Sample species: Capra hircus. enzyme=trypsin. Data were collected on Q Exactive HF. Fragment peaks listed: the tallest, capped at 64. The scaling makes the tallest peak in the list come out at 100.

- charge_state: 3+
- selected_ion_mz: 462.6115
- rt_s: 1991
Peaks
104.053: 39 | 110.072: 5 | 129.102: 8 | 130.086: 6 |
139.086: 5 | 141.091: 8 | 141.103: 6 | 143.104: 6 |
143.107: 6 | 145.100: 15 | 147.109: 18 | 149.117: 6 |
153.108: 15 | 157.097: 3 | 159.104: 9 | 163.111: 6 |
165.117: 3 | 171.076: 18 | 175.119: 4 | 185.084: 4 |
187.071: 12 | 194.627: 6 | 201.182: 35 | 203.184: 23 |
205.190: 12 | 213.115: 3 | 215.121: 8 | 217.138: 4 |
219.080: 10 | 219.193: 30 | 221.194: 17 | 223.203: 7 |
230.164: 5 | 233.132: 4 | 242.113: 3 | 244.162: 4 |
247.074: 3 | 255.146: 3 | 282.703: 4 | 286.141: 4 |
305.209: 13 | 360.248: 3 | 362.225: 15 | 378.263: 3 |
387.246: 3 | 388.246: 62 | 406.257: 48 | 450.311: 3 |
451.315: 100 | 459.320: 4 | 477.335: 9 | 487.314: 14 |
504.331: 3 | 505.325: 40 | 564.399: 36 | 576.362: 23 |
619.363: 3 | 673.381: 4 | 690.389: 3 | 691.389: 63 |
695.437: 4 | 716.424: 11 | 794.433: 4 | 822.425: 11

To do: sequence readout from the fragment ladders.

Precursor (3+) at m/z 462.6115: neutral mass 1384.813 Da.

y series, C-terminal residue first, counted from water plus a proton (19.018):
y1 451.315: +432.297 = K(+304.21)
y2 564.399: +113.084 = L/I
y3 695.437: +131.038 = M
Final y -> MH+: 690.38 = a gap of unknown composition

b ladder, starting at 1.007 for a proton, read from the N-terminus:
b1 406.257: +405.250 = T with the terminal +304.21
b2 505.325: +99.068 = V
b3 576.362: +71.037 = A
b4 691.389: +115.027 = tentatively D
b5 822.425: +131.036 = M
How far from the last b ion to MH+ minus water? 545.38 = a gap that may be K(+304.21) + L/I (this step gives no order)

What the steps support is [iTRAQ8plex]-TVA{115.027}MLK[iTRAQ8plex]; they leave the rest open. Mass does not tell L from I, so L stands for either.

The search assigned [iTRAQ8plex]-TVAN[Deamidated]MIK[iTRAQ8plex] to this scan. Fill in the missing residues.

115.027 Da is N[Deamidated], whose residues add up to 115.027.
Peptide mass: 1384.821 Da (calculated).

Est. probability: 0.99
Explained peaks: 451.315 y1 | 691.389 b4 | 406.257 b1 | 505.325 b2 | 104.053 immonium M | 564.399 y2 | 576.362 b3 | 487.314 b2-H2O | 305.209 whole tag | 187.071 int. AN[Deamidated] | 822.425 b5 | 477.335 a2 | 673.381 b4-H2O | 794.433 a5 | 695.437 y3 | 282.703 y2++ | 247.074 int. N[Deamidated]M | 378.263 a1